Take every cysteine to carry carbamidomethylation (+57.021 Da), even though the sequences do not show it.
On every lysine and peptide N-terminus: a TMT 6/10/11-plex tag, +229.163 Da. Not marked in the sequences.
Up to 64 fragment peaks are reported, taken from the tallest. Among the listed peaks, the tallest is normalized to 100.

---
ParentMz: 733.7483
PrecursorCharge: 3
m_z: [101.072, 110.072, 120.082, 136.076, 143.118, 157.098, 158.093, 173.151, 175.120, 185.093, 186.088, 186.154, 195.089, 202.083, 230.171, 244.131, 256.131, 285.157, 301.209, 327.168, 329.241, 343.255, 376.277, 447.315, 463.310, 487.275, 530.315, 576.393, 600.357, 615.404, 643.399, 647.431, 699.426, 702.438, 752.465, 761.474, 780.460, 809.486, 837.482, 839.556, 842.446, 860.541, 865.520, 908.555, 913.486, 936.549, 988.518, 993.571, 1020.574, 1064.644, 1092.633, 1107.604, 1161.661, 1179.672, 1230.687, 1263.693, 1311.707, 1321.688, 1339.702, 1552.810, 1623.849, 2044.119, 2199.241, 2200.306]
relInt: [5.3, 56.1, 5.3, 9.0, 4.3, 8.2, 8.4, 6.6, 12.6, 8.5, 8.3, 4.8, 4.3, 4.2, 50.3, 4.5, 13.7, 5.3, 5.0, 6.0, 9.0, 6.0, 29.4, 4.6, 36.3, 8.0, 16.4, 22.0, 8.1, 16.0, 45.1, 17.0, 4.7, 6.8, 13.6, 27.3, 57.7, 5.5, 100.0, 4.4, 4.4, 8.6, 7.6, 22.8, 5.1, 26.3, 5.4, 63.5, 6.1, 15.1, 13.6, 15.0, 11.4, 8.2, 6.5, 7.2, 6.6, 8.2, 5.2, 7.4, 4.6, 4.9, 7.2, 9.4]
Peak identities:
* 376.277 = y1
* 463.310 = y2
* 576.393 = y3
* 647.431 = y4
* 761.474 = y5
* 860.541 = y6
* 1020.574 = y7
* 1107.604 = y8
* 1263.693 = y10
* 329.241 = b1
* 530.315 = b4
* 643.399 = b5
* 780.460 = b6
* 837.482 = b7
* 936.549 = b8
* 993.571 = b9
* 1092.633 = b10
* 1179.672 = b11
* 1339.702 = b12
* 1552.810 = b14
* 1623.849 = b15
* 1161.661 = b11-H2O
* 1321.688 = b12-H2O
* 615.404 = a5
* 752.465 = a6
* 809.486 = a7
* 908.555 = a8
* 1064.644 = a10
* 1311.707 = a12
* 2199.241 = prec
* 157.098 = internal GV
* 158.093 = internal NA-CO
* 186.088 = internal NA
* 195.089 = internal HG
* 202.083 = internal SGG
* 244.131 = internal GVS
* 285.157 = internal VNA
* 110.072 = immonium H
* 230.171 = cleaved tag
Peptide: VSGGLHGVGVSCVNALSK
How sure: high
Other candidates: none found
PTMs: only the fixed ones; Elemental formula: C89[13C]8H165N25[15N]2O28S; Calculated mass: 2198.2247 Da; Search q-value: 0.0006; Residues whose order the peaks leave open: S2-G4

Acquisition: The sample was obtained from Cupriavidus necator H16. Conditions of this sample: strain: H16; material: cells. Digest: trypsin. Data were collected on Q Exactive. Charge deconvolution was applied to those fragments whose charge was readable.